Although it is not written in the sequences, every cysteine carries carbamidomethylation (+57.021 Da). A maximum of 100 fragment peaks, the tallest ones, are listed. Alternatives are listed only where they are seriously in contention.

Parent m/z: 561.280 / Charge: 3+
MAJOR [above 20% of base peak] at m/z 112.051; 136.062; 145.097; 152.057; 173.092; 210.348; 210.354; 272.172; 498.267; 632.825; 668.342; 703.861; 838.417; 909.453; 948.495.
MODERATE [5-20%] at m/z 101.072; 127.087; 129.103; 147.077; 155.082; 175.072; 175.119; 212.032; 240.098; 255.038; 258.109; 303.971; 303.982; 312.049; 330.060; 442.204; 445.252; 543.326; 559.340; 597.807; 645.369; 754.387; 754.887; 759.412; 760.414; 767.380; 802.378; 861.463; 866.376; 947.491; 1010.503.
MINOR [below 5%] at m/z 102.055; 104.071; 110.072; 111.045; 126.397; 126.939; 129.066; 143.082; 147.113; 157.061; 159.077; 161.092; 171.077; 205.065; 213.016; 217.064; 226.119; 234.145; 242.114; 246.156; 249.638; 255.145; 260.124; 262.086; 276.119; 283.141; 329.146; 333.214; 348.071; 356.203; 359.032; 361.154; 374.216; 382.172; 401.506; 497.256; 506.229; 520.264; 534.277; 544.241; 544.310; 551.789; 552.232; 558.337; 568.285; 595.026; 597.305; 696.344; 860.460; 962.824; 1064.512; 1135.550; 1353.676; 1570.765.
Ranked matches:
1. SSTAAAQRPAAGDPEPR 99%
Mods: none
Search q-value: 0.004
From protein: Ataxin 2 (Atxn2, E9QM77)
Assigned peaks:
- Imm-Q, 101.072
- Imm-E, 102.055
- a2, 147.077
- b2-H2O, 157.061
- b2, 175.072
- y1, 175.119
- y4++, 249.638
- y2-NH3, 255.145
- b3-H2O, 258.109
- y2, 272.172
- b3, 276.119
- b4-H2O, 329.146
- int AQR, 356.203
- y4, 498.267
- y11++, 597.305
- y12++, 632.825
- y13++, 668.342
- y14++, 703.861
- y15++, 754.387
Probable co-eluting peptide: TASTNSIAQAR [z=2] - b2 173.092, y2 246.156, b3 260.124, y3 374.216, y4 445.252, y5 558.337, y6 645.369, y7 759.412, y8 860.460, y9 947.491

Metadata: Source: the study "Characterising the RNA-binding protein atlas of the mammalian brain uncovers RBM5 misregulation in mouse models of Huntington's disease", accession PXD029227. The biological source of the sample is Mus musculus. Brain hemispheres were dissociated to single cells, UV254-cross-linked or not, lysed in GndHCl and LysC-digested. Lysates were pre-cleared with empty beads (some samples), pulled down with oligo(dT), RNase-treated and trypsin-digested. Peptides were desalted on SCX/C18 StageTips and run by nanoLC-MS/MS on a Q Exactive HF with HCD DDA top12. Protease used: trypsin. These are HCD spectra.